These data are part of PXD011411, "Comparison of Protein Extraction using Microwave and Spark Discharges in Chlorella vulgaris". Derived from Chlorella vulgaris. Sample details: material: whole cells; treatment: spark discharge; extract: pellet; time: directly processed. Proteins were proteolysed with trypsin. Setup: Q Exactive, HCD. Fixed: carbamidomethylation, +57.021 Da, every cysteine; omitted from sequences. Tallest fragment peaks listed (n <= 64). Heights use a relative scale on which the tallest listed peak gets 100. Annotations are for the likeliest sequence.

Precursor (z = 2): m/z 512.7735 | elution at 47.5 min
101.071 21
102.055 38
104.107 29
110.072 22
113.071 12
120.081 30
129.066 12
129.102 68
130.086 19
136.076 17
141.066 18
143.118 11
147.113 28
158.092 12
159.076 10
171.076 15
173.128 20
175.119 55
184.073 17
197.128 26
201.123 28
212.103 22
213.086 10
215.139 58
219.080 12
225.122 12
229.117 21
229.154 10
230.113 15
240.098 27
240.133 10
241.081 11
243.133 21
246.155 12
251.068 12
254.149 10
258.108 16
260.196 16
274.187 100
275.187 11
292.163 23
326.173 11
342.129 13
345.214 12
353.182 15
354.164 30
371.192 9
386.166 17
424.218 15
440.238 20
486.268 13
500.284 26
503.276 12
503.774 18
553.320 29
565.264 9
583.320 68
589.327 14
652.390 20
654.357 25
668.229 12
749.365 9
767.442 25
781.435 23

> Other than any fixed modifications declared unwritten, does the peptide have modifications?
No modification to report.

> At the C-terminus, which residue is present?
The residue is arginine (R).

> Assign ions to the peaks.
a1 = 101.07 | immonium E = 102.06 | y1-NH3 = 158.09 | y1 = 175.12 | a2 = 230.11 | b2-H2O = 240.10 | b2-NH3 = 241.08 | b2 = 258.11 | y2 = 274.19 | y5²⁺ = 292.16 | b3-H2O = 353.18 | b3-NH3 = 354.16 | b3 = 371.19 | b4-H2O = 424.22 | y4 = 486.27 | p-H2O²⁺ = 503.77 | y5 = 583.32 | y6 = 654.36 | y7 = 767.44

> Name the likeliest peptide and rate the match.
QELAPPDVR 0.99

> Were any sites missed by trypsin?
None.

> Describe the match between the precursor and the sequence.
Calc. m/z 512.7747, error -2.4 ppm.

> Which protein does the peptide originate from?
Glu-AdT subunit C (D9Q98_003805, A0A9D4TQU5), residues 54 to 62.